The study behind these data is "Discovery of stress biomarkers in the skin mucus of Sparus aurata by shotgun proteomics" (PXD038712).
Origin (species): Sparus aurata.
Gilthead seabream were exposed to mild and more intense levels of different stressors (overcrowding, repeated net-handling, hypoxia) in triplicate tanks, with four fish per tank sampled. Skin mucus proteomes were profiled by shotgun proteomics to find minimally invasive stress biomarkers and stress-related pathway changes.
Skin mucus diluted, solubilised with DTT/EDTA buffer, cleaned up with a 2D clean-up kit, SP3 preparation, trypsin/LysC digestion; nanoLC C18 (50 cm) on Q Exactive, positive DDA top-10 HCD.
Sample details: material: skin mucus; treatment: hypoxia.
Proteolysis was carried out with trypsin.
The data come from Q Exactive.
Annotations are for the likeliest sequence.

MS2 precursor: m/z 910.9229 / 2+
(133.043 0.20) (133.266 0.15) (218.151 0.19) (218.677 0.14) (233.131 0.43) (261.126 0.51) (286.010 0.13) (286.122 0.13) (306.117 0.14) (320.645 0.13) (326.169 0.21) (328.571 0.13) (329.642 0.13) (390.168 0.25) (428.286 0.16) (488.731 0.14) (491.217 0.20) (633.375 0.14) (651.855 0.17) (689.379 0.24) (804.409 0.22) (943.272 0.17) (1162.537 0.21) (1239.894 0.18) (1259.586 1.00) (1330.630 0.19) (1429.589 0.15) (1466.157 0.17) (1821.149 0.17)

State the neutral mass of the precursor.
Using (m/z − 1.00728) × 2, the mass is 1819.831 Da.

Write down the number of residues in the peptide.
Number of residues: 16.

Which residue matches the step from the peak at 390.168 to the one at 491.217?
Gap of 101.049 observed, consistent with residue mass 101.048 for threonine (T).

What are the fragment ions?
689.379 [y6]; 804.409 [y7]; 488.731 [y9^2]; 1162.537 [y10]; 1259.586 [y11]; 1330.630 [y12]; 261.126 [b2]; 390.168 [b3]; 491.217 [b4]; 326.169 [b3-CH4SO]; 233.131 [a2]

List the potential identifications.
M[Oxidation]IETAPWGDDQATIEK
How sure: 0.99

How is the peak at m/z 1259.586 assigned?
What appears at m/z 1259.586 is y11, namely the last 11 residues (PWGDDQATIEK), charge 1+.